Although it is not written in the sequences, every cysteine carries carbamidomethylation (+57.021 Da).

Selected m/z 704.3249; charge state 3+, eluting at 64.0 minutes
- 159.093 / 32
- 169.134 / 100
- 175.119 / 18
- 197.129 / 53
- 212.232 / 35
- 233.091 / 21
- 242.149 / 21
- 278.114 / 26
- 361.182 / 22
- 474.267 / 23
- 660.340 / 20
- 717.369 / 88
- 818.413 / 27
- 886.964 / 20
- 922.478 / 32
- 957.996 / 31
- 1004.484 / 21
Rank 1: YNPPHGGPADTDATGWIADR (probable, 90%)
Molecular formula: C92H131N27O31
Peak assignments: immonium W = 159.093; y1 = 175.119; b2 = 278.114; y3 = 361.182; y4 = 474.267; y5 = 660.340; y6 = 717.369; y7 = 818.413; y9 = 1004.484

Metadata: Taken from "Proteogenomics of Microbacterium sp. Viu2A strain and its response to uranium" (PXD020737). The sample material stems from Microbacterium sp. Digested with trypsin. Instrument = Q Exactive HF.